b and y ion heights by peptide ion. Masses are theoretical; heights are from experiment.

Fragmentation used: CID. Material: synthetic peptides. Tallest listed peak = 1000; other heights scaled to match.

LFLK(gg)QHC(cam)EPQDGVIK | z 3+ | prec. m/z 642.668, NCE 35
260.197, int 30 y2
261.160, int 140 b2
372.724, int 30 b5++
374.244, int 40 b3
378.716, int 30 y7++
416.287, int 80 y4
441.253, int 10 b6++
521.269, int 30 b7++
523.253, int 30 y9++
531.314, int 40 y5
585.790, int 200 b8++
591.782, int 90 y10++
616.382, int 70 b4
634.316, int 190 b9++
655.812, int 30 y11++
659.372, int 10 y6
698.346, int 20 b10++
744.440, int 20 b5
755.859, int 30 b11++
756.425, int 170 y7
776.880, int 320 y12++
784.370, int 20 b12++
833.422, int 1000 y13++
881.499, int 50 b6
885.468, int 30 y8
890.446, int 60 b14++
906.957, int 130 y14++
1041.530, int 10 b7
1045.498, int 20 y9

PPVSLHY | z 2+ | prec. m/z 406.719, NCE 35
182.081, int 190 y1
195.113, int 30 b2
294.181, int 80 b3
309.666, int 10 y5++
316.182, int 1000 b6++
319.140, int 90 y2
358.192, int 860 y6++
381.213, int 20 b4
432.224, int 10 y3
494.297, int 430 b5
519.256, int 140 y4
618.325, int 130 y5
631.356, int 370 b6
715.377, int 470 y6

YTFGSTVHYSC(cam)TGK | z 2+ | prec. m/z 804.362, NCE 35
265.118, int 20 b2
305.182, int 30 y3
447.211, int 10 b8++
465.213, int 70 y4
469.208, int 20 b4
528.743, int 10 b9++
552.245, int 330 y5
570.261, int 40 y10++
598.772, int 150 y11++
657.288, int 20 b6
672.306, int 1000 y12++
702.798, int 40 b12++
715.308, int 480 y6
722.830, int 230 y13++
731.309, int 20 b13++
756.356, int 40 b7
852.367, int 850 y7
893.415, int 240 b8
951.435, int 260 y8
1052.483, int 260 y9
1056.479, int 210 b9
1139.515, int 150 y10
1143.510, int 80 b10
1196.536, int 300 y11
1303.541, int 60 b11
1343.605, int 150 y12
1404.589, int 60 b12
1444.653, int 10 y13
1461.610, int 70 b13

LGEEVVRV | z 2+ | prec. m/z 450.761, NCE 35
171.113, int 300 b2
236.666, int 30 y4++
274.187, int 780 y2
300.155, int 300 b3
301.187, int 40 y5++
365.708, int 200 y6++
373.256, int 1000 y3
392.222, int 800 b7++
394.219, int 20 y7++
429.198, int 390 b4
472.324, int 670 y4
528.266, int 300 b5
601.367, int 780 y5
627.335, int 210 b6
730.409, int 400 y6
783.436, int 150 b7
787.431, int 540 y7

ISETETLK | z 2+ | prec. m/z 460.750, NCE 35
147.113, int 20 y1
201.123, int 310 b2
245.647, int 10 y4++
260.197, int 20 y2
330.166, int 30 b3
360.692, int 20 y6++
361.245, int 60 y3
404.208, int 80 y7++
431.214, int 70 b4
490.287, int 70 y4
560.256, int 40 b5
591.335, int 280 y5
661.304, int 20 b6
720.377, int 1000 y6
774.388, int 20 b7
807.409, int 690 y7

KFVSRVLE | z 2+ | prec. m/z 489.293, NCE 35
148.060, int 14 y1
231.639, int 83 b4++
258.661, int 83 y4++
261.145, int 42 y2
276.171, int 83 b2
309.690, int 14 b5++
359.224, int 28 b6++
375.239, int 69 b3
415.766, int 472 b7++
425.245, int 83 y7++
462.271, int 56 b4
603.346, int 278 y5
618.372, int 42 b5
702.414, int 625 y6
717.441, int 42 b6
830.525, int 69 b7
849.483, int 1000 y7

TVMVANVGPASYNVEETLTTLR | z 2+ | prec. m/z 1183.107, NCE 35
389.251, int 30 y3
431.232, int 20 b4
490.298, int 80 y4
502.269, int 20 b5
603.382, int 30 y5
616.312, int 30 b6
669.849, int 20 y11++
704.430, int 70 y6
713.365, int 20 y12++
715.381, int 190 b7
772.402, int 50 b8
797.410, int 10 y14++
825.920, int 30 y15++
833.473, int 60 y7
869.455, int 10 b9
875.455, int 20 y16++
932.476, int 30 y17++
940.492, int 20 b10
962.515, int 140 y8
967.995, int 50 y18++
1017.529, int 50 y19++
1027.524, int 30 b11
1061.584, int 60 y9
1083.049, int 120 y20++
1132.583, int 20 y21++
1175.627, int 60 y10
1304.630, int 40 b13
1338.690, int 120 y11
1403.699, int 50 b14
1425.722, int 140 y12
1496.759, int 20 y13
1532.741, int 20 b15
1593.812, int 470 y14
1650.833, int 1000 y15
1661.784, int 30 b16
1749.902, int 80 y16
1762.832, int 10 b17
1863.945, int 80 y17
1875.916, int 20 b18
1934.982, int 30 y18

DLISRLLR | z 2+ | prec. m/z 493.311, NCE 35
175.119, int 80 y1
229.118, int 50 b2
288.203, int 20 y2
379.256, int 30 y6++
401.287, int 40 y3
435.798, int 1000 y7++
585.336, int 30 b5
644.420, int 20 y5
698.420, int 30 b6
811.504, int 140 b7

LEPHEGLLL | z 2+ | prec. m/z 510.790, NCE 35
243.134, int 310 b2
245.186, int 60 y2
388.701, int 20 b7++
389.727, int 100 y7++
445.243, int 360 b8++
454.248, int 10 y8++
477.246, int 20 b4
544.334, int 20 y5
606.288, int 20 b5
663.310, int 10 b6
776.394, int 180 b7
778.446, int 1000 y7
889.478, int 190 b8
907.488, int 20 y8